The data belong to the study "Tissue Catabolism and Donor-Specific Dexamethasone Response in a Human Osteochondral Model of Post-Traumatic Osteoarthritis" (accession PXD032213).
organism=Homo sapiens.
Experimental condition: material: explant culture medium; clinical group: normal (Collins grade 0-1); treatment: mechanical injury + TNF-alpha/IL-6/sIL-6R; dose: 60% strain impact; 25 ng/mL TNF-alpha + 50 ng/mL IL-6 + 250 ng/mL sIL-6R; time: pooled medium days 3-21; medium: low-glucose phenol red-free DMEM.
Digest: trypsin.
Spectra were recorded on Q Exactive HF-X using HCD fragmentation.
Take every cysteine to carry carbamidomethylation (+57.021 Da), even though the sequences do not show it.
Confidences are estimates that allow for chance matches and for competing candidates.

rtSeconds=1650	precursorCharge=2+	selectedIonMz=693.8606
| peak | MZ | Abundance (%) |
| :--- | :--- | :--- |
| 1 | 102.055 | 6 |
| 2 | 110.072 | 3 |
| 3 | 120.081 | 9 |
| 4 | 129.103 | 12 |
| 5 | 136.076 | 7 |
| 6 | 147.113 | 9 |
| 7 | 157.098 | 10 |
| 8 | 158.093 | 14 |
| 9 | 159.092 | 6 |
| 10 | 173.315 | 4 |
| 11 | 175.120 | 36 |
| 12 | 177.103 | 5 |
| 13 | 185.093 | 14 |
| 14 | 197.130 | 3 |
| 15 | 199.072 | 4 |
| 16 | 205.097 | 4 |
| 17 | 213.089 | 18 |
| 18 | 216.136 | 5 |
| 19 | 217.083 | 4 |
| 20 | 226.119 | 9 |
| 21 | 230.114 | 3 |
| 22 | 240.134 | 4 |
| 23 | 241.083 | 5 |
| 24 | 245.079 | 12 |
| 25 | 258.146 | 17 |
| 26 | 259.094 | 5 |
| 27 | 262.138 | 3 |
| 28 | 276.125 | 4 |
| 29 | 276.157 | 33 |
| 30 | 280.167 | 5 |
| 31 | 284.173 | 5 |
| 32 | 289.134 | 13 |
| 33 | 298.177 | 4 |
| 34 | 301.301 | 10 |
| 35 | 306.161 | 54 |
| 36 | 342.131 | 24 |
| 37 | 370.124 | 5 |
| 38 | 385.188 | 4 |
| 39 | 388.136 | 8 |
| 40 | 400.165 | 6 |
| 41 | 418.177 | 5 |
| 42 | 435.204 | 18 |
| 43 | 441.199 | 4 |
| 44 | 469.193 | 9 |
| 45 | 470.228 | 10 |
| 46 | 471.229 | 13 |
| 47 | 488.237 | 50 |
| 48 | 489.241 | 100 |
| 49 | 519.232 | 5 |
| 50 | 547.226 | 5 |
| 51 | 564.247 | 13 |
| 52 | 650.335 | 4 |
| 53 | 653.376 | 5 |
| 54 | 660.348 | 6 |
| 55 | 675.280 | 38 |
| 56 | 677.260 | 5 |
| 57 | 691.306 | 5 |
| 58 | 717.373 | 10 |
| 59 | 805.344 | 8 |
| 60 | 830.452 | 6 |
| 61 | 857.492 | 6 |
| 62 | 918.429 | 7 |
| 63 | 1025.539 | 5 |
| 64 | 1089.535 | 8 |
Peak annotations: 175.120: y1; 660.348: y5; 717.373: y6; 830.452: y7; 1089.535: y10; 650.335: y12²⁺; 185.093: b2; 298.177: b3; 158.093: y1-NH3; 653.376: y6-CH4SO; 1025.539: y10-CH4SO; 280.167: b3-H2O; 157.098: a2
Assignment: SPLGSDLGPQM(ox)LR
Reliability: tentative
Also possible: SPLGSDLGP(ox)QMLR (tentative)
Neutral mass: 1385.707 Da